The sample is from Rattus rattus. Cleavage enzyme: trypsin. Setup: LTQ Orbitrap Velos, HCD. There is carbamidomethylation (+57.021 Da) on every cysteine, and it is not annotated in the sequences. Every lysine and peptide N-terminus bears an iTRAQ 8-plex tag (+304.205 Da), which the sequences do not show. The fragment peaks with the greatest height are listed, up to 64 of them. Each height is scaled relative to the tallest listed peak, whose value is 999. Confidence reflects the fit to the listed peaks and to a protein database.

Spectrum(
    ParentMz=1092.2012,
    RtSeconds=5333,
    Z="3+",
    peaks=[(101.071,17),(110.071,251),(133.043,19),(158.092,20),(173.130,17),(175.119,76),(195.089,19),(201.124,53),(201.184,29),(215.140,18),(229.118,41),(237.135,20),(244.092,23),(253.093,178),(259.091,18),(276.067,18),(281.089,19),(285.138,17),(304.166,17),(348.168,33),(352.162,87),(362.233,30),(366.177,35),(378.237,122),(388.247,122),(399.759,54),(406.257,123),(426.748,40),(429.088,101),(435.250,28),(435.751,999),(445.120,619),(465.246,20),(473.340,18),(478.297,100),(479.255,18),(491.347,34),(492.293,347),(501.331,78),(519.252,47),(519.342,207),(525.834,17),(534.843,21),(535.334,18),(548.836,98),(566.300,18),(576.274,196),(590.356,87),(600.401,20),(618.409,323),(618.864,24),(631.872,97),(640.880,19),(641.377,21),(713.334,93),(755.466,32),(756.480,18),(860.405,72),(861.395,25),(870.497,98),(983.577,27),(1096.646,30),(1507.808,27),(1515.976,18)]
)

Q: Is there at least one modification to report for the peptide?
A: No, there is none to report.

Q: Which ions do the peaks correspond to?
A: 175.119 is y1 | 304.166 is y2 | 519.252 is y4 | 576.274 is y5 | 713.334 is y6 | 860.405 is y7 | 406.257 is b1 | 519.342 is b2 | 618.409 is b3 | 755.466 is b4 | 378.237 is b4++ | 870.497 is b5 | 435.751 is b5++ | 983.577 is b6 | 492.293 is b6++ | 1096.646 is b7 | 548.836 is b7++ | 158.092 is y1-NH3 | 348.168 is y6-H2O++ | 501.331 is b2-H2O | 600.401 is b3-H2O | 426.748 is b5-H2O++ | 590.356 is b8-H2O++ | 640.880 is b9-H2O++ | 491.347 is a2 | 173.130 is int TV-CO | 195.089 is int HG | 201.124 is int TV | 215.140 is int LT | 229.118 is int DL | 237.135 is int VH | 244.092 is int DQ | 253.093 is int HD | 259.091 is int EE | 276.067 is int CD | 285.138 is int FH | 352.162 is int VHD | 366.177 is int HDL | 465.246 is int IVHD | 479.255 is int HDLL | 101.071 is Q immonium | 110.071 is H immonium | 133.043 is C(cam) immonium | 641.377 is b9-H2O++ 13C | 756.480 is b4 13C | 861.395 is y7 13C

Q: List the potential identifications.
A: TIVHDLLTTVEELCDQNEFHGSQER
Est. probability: 99%

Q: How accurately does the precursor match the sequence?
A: Referenced to the computed m/z of 1092.2032, the error is -1.9 ppm.

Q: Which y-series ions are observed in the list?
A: y1, y2, y4, y5, y6 and y7.

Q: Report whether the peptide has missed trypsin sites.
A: No missed cleavages.